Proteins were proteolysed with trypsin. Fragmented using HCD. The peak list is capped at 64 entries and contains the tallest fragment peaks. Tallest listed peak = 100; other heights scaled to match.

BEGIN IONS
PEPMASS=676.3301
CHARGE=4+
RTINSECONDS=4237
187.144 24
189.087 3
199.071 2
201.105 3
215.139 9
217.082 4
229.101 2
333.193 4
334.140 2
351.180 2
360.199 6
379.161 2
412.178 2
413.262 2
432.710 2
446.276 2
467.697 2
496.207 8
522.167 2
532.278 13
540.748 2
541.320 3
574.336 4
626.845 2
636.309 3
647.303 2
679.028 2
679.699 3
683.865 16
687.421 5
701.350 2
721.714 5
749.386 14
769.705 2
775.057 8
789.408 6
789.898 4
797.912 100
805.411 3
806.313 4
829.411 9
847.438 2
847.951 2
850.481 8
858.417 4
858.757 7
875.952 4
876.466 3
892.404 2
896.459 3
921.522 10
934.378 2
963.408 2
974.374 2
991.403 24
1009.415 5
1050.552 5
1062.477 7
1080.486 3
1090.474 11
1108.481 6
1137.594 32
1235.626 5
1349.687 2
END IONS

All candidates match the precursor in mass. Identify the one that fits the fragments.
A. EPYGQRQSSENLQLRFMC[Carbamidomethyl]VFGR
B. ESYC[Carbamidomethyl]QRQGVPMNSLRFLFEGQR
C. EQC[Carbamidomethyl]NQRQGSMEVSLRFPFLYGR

Option: B; peptide: ESYC[Carbamidomethyl]QRQGVPMNSLRFLFEGQR. b and y ion matches: 1 for A, 18 for B and 1 for C.

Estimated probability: 99%
Assignments: 189.087 a(2), 199.071 b(2)-18, 201.105 internal PM-28, 217.082 b(2), 229.101 internal PM, 334.140 internal FEG, 360.199 y(3), 467.697 b(7)-18^2+, 496.207 b(8)-18^2+, 522.167 b(4)-18, 532.278 y(13)^3+, 626.845 y(10)^2+, 636.309 y(5), 679.028 y(17)^3+, 683.865 y(11)^2+, 721.714 y(18)^3+, 749.386 y(6), 775.057 y(19)^3+, 789.408 y(13)-17^2+, 797.912 y(13)^2+, 806.313 b(6)-18, 829.411 y(20)^3+, 847.438 y(14)^2+, 858.417 y(21)^3+, 858.757 y(21)^3+ isotope, 875.952 y(15)^2+, 896.459 y(7), 934.378 b(7)-18, 991.403 b(8)-18, 1009.415 b(8), 1080.486 a(9), 1090.474 b(9)-18, 1108.481 b(9), 1349.687 y(11)-17
Likely interfering peptide: TLSEAYIQIWK, charge 2, m/z 676.37; its peaks: 215.139 b(2), 333.193 y(2), 446.276 y(3), 574.336 y(4), 687.421 y(5), 850.481 y(6), 921.522 y(7), 1137.594 y(9)